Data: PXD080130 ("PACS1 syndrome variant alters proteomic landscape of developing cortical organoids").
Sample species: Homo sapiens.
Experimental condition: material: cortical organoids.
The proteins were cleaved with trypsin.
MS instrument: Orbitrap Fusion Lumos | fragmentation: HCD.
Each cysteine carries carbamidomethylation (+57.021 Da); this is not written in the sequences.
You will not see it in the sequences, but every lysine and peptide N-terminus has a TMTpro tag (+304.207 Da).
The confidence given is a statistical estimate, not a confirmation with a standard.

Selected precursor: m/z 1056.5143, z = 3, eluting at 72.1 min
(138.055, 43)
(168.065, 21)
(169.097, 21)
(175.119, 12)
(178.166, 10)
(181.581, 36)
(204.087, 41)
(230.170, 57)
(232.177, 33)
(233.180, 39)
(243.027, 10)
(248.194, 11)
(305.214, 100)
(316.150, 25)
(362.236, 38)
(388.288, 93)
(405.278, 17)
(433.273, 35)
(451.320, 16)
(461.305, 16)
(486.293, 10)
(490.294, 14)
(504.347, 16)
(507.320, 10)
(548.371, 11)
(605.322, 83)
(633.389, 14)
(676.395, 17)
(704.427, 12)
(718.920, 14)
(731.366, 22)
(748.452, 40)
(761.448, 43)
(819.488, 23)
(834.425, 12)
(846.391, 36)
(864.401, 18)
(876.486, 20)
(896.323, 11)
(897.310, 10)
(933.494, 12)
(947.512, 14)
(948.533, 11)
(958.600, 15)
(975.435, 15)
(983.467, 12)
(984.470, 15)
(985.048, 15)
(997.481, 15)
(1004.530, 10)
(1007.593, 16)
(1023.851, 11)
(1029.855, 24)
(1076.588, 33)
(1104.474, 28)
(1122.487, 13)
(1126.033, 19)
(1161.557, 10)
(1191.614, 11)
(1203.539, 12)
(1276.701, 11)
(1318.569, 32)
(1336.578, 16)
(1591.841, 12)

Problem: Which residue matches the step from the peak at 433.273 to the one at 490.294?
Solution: The separation is 57.021, consistent with glycine (G) at residue mass 57.021.

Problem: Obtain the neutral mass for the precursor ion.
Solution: Subtract 1.00728 from the m/z and multiply the result by 3: 3166.521 Da.

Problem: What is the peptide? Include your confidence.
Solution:
  GAGDGS[Phospho]DEEVDGKADGAEAKPAE, almost certain

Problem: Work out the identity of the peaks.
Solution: intact tag 305.214, b4 605.322, y4 748.452, b1 362.236, b7-H3PO4 846.391, b2 433.273, y8 1076.588, b11-H3PO4 1318.569, b9-H3PO4 1104.474, y3 316.150, y5 819.488, b6-H3PO4 731.366, y12^2 876.486, b18-H3PO4^2 1126.033, internal-DGKA 676.395, a2 405.278, b8-H3PO4 975.435, b15-H3PO4^2 997.481, b3 490.294, internal-EAK 633.389, internal-VDGK 704.427, b10-H3PO4 1203.539, precursor-H3PO4^3 1023.851, y9 1191.614, y6 948.533, b19-H3PO4^2 1161.557

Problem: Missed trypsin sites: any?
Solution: Uncut after K13; total 1.

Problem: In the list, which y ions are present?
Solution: y3, y4, y5, y6, y8, y9 and y12.

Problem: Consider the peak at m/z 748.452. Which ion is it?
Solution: The peak at m/z 748.452 is assigned to y4, which represents the last 4 residues (KPAE), charge 1+.

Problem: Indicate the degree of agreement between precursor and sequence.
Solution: The calculated m/z equals 1056.5114; accordingly, the error equals +2.7 ppm.